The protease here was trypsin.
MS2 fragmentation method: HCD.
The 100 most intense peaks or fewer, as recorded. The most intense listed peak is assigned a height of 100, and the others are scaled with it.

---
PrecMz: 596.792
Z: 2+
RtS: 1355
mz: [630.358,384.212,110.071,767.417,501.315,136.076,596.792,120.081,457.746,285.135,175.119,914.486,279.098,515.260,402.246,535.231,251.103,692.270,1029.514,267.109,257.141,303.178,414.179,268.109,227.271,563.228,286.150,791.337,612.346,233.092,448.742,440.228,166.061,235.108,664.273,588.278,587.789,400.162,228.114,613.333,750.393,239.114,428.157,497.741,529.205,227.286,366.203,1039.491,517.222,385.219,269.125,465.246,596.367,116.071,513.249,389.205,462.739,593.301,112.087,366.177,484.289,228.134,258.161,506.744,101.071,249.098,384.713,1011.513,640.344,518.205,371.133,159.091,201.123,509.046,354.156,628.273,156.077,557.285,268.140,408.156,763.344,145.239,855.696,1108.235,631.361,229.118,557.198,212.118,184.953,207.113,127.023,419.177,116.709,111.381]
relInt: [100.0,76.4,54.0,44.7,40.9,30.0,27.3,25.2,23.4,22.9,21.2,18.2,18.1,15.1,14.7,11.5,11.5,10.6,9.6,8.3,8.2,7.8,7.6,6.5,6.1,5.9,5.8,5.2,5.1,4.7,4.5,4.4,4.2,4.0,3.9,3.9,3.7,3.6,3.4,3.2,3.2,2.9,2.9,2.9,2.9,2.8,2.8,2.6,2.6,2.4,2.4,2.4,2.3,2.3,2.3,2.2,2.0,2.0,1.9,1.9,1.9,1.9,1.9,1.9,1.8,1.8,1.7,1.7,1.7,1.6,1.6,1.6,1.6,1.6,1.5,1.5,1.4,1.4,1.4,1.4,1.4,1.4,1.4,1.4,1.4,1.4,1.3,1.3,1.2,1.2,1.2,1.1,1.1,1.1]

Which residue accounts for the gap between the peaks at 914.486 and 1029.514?
That is a gap of 115.028, so it matches aspartate (D) (residue mass 115.027).

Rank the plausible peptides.
YDFHEVVQR
Estimated confidence: very strong, 99%

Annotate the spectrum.
175.119 -> y1+, 303.178 -> y2+, 402.246 -> y3+, 501.315 -> y4+, 630.358 -> y5+, 767.417 -> y6+, 384.212 -> y6++, 914.486 -> y7+, 457.746 -> y7++, 1029.514 -> y8+, 515.260 -> y8++, 279.098 -> b2+, 563.228 -> b4+, 692.270 -> b5+, 791.337 -> b6+, 286.150 -> y2-NH3+, 484.289 -> y4-NH3+, 612.346 -> y5-H2O+, 613.333 -> y5-NH3+, 750.393 -> y6-NH3+, 448.742 -> y7-H2O++, 506.744 -> y8-NH3++, 408.156 -> b3-H2O+, 251.103 -> a2+, 535.231 -> a4+, 664.273 -> a5+, 763.344 -> a6+, 587.789 -> prec-H2O++, 588.278 -> prec-NH3++, 596.792 -> prec++, 201.123 -> internal EV-CO, 228.134 -> internal VQ, 229.118 -> internal EV, 239.114 -> internal HE-CO, 249.098 -> internal HE-H2O, 257.141 -> internal FH-CO, 267.109 -> internal HE, 285.135 -> internal FH, 366.177 -> internal HEV, 400.162 -> internal DFH, 414.179 -> internal FHE, 465.246 -> internal HEVV, 513.249 -> internal FHEV, 529.205 -> internal DFHE, 101.071 -> imm(Q), 110.071 -> imm(H), 112.087 -> imm(R-NH3), 120.081 -> imm(F), 136.076 -> imm(Y), 384.713 -> y6++ iso1, 631.361 -> y5+ iso1

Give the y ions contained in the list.
y1, y2, y3, y4, y5, y6, y7 and y8.

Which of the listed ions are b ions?
b2, b4, b5 and b6.

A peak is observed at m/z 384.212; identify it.
That's y6++ at m/z 384.212, in other words the last 6 residues (HEVVQR), charge 2+.